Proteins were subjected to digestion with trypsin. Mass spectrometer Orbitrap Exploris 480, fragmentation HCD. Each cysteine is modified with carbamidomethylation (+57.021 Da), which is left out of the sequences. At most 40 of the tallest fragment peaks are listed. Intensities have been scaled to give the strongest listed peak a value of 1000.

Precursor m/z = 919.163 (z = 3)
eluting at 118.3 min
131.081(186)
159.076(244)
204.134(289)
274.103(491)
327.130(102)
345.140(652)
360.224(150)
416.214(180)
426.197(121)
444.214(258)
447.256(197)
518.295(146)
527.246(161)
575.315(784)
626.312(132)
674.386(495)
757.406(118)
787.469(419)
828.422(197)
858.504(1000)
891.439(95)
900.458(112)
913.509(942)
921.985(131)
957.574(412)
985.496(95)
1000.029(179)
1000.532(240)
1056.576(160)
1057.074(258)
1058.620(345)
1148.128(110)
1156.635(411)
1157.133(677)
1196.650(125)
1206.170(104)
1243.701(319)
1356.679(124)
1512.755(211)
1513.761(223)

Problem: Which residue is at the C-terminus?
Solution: Lysine, written K.

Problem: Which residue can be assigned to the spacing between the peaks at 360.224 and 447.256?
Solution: Between the peaks lies a gap of 87.032, matching serine (S), for which the residue mass is 87.032.

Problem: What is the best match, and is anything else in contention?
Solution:
1. SADAVSLLRPWCGVGQTVALVGASGVGK - 90%

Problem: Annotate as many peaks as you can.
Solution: {"204.134": "y2 +GK", "360.224": "y4 +GV", "447.256": "y5 +S", "518.295": "y6 +A", "575.315": "y7 +G", "674.386": "y8 +V", "787.469": "y9 +L", "858.504": "y10 +A", "957.574": "y11 +V", "1058.620": "y12 +T", "1243.701": "y14 +GQ", "921.985": "y19^2", "1000.029": "y20^2 +R", "1056.576": "y21^2 +L", "1156.635": "y23^2 +SL", "1206.170": "y24^2 +V", "159.076": "b2 +SA", "274.103": "b3 +D", "345.140": "b4 +A", "444.214": "b5 +V", "757.406": "b8 +SLL", "913.509": "b9 +R", "1196.650": "b11 +PW", "1356.679": "b12 +C", "1512.755": "b14 +GV", "1148.128": "y23-NH3^2", "327.130": "b4-H2O", "426.197": "b5-H2O", "626.312": "b7-H2O", "891.439": "b17-NH3^2", "131.081": "a2", "416.214": "a5", "1000.532": "y20^2 13C", "1057.074": "y21^2 13C", "1157.133": "y23^2 13C", "1513.761": "b14 13C"}

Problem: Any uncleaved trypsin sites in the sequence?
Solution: No.

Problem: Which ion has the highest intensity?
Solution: That peak, m/z 858.504, is y10: the last 10 residues (ALVGASGVGK), charge 1+.

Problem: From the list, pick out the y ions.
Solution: y2, y4, y5, y6, y7, y8, y9, y10, y11, y12, y14, y19, y20, y21, y23 and y24.